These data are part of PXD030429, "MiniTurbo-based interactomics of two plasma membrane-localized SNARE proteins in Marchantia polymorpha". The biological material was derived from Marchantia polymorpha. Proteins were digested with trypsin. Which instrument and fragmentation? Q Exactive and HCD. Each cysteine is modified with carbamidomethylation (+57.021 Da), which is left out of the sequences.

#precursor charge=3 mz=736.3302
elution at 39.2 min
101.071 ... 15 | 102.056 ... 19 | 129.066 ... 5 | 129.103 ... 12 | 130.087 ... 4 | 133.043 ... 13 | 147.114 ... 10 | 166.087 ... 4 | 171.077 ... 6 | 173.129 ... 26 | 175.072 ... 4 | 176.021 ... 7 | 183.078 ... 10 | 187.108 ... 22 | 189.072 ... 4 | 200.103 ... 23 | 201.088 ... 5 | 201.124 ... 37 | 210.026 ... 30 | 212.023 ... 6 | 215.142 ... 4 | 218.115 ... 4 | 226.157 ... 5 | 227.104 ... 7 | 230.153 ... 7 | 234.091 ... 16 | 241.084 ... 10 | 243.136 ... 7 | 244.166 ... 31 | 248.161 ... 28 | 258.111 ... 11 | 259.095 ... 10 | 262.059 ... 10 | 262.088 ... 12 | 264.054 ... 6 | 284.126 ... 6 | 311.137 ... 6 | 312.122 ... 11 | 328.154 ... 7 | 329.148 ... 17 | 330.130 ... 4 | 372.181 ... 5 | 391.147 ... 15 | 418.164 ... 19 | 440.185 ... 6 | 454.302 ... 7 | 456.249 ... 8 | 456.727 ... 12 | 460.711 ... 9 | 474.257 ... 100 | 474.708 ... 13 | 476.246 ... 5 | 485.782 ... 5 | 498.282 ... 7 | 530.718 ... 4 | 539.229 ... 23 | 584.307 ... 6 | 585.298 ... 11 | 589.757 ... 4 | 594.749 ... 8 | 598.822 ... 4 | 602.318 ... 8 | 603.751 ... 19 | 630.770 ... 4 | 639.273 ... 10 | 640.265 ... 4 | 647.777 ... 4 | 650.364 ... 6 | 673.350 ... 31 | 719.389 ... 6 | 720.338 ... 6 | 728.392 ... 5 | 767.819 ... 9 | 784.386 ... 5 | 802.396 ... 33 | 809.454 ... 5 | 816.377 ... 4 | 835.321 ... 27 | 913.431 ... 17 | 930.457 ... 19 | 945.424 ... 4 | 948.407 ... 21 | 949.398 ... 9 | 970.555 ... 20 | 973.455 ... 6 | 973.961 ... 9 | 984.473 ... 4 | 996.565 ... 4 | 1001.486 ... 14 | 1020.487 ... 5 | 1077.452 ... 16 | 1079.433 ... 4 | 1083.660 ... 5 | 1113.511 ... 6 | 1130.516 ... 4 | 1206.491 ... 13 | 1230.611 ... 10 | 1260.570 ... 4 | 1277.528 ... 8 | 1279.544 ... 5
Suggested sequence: CTCGRAEIEEAQEAQPETK
Estimated confidence: almost certain
Modifications: only the fixed ones
Formula: C87H143N27O36S2
Intensity explained: 65%
Backbone bonds with an ion: 12 of 18
Source protein: Anamorsin homolog (Mp_5g14280, A0AAF6BI97)
Location: 266-284
Species: Marchantia polymorpha
Precursor neutral mass: 2205.969 Da
Residues the ladder does not order: C1-T2, C3-E7, P16-E17
Fragment matches:
101.071 immonium Q
102.056 immonium E
129.103 y1-H2O
130.087 y1-NH3
133.043 a1
147.114 y1
183.078 AE-H2O internal
200.103 AQ internal
201.088 AE internal
215.142 EI-CO internal
227.104 PE internal
230.153 y2-H2O
234.091 a2
241.084 EE-H2O internal
243.136 EI internal
248.161 y2
258.111 QE internal
259.095 EE internal
262.088 b2
311.137 EAQ-H2O internal
312.122 EEA-H2O internal
328.154 PET internal
329.148 EAQ internal
330.130 EEA internal
372.181 EIE internal
418.164 b7^2
456.249 y4-H2O
456.727 y8-H2O^2
474.257 y4
474.708 b8^2
530.718 b9-NH3^2
539.229 b9^2
584.307 y5-H2O
594.749 b10-H2O^2
602.318 y5
603.751 b10^2
639.273 b11^2
673.350 y6
767.819 b13^2
784.386 y7-H2O
802.396 y7
835.321 b7
913.431 y8-NH3
930.457 y8
948.407 b8
973.455 y17^2
973.961 y17^2 13C
984.473 y9-NH3
1001.486 y9
1077.452 b9
1113.511 y10-NH3
1206.491 b10
1277.528 b11